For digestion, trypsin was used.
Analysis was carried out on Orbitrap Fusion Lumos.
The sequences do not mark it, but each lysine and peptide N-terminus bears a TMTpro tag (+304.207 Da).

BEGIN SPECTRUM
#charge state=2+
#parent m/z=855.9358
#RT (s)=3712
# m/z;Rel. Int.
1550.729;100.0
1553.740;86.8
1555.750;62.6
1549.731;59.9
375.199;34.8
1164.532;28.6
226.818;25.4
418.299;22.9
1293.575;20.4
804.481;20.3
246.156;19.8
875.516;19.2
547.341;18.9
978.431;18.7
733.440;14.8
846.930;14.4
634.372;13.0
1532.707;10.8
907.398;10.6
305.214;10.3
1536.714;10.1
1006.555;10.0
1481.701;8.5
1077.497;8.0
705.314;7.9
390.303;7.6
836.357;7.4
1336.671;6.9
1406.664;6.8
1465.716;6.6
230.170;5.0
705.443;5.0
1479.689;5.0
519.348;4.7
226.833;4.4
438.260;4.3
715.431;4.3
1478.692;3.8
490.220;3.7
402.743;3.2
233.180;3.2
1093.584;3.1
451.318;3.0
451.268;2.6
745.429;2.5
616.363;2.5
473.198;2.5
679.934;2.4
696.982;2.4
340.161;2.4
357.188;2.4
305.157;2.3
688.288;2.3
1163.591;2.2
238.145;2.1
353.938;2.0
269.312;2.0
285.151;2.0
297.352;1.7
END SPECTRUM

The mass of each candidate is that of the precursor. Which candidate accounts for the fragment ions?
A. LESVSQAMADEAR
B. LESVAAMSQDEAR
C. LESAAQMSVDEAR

B, peptide LESVAAMSQDEAR. Matched fragment ions of the b and y series: 13 for A, 19 for B and 11 for C.

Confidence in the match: 99%
Annotation: y_3 at 375.20 | y_11 at 1164.53 | b_1 at 418.30 | y_12 at 1293.58 | b_5 at 804.48 | y_2 at 246.16 | b_6 at 875.52 | b_2 at 547.34 | y_9 at 978.43 | b_4 at 733.44 | precursor-H2O^2 at 846.93 | b_3 at 634.37 | y_8 at 907.40 | tag ion at 305.21 | b_7 at 1006.56 | y_10 at 1077.50 | y_6 at 705.31 | a_1 at 390.30 | y_7 at 836.36 | b_10 at 1336.67 | b_11 at 1465.72 | a_4 at 705.44 | a_2 at 519.35 | b_4-H2O at 715.43 | b_8 at 1093.58 | b_3-H2O at 616.36 | y_4-NH3 at 473.20 | y_3-H2O at 357.19 | y_6-NH3 at 688.29